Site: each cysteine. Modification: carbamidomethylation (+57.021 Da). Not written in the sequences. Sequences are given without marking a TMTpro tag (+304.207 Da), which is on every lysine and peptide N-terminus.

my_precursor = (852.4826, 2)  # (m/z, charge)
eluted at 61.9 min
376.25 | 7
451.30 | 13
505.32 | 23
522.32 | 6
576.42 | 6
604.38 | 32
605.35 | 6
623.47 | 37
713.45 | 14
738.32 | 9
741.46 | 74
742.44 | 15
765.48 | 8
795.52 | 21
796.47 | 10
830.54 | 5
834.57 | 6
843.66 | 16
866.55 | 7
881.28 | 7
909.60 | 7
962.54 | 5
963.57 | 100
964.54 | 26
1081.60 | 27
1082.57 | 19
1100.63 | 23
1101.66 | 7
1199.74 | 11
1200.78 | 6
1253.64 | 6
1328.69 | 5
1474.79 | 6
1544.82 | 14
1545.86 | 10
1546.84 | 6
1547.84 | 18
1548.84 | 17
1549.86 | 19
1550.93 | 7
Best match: AEVHPAGDTAK
Assignment confidence: secure
PTMs: only the fixed ones | Monoisotopic mass: 1702.9499 Da | Precursor mass error: +0.4 ppm | Explained intensity: 80% | Bonds covered: 10 of 10 | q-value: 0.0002 | Source protein: Golgin subfamily B member 1 (GOLGB1, Q14789) | Location: 1701-1711 | Neutral mass: 1702.951 Da | Order not shown by the fragments: none
Peak annotations: 376.25 (b1); 451.30 (y1); 505.32 (b2); 522.32 (y2); 576.42 (a3); 604.38 (b3); 623.47 (y3); 713.45 (a4); 738.32 (y4); 741.46 (b4); 742.44 (b4 iso1); 795.52 (y5); 796.47 (y5 iso1); 843.66 (precursor-H2O^2); 866.55 (y6); 909.60 (b6); 963.57 (y7); 964.54 (y7 iso1); 1081.60 (b8); 1082.57 (b8 iso1); 1100.63 (y8); 1101.66 (y8 iso1); 1199.74 (y9); 1200.78 (y9 iso1); 1253.64 (b10); 1328.69 (y10)

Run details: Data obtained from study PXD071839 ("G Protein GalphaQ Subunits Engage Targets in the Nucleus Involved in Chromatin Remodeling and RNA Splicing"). Taxon: Homo sapiens. Conditions of this sample: strain: HEK293A; material: cells; extract: streptavidin pulldown of biotinylated proteins; multiplexed conditions: Galphaq(Q209L)-TurboID, Galphaq(wild type)-TurboID, TurboID-CaaX control. Proteins were cut into peptides with trypsin. Tandem mass spectra were obtained on Orbitrap Fusion by means of CID fragmentation. Low-resolution MS/MS; allow 0.5 m/z on fragment masses.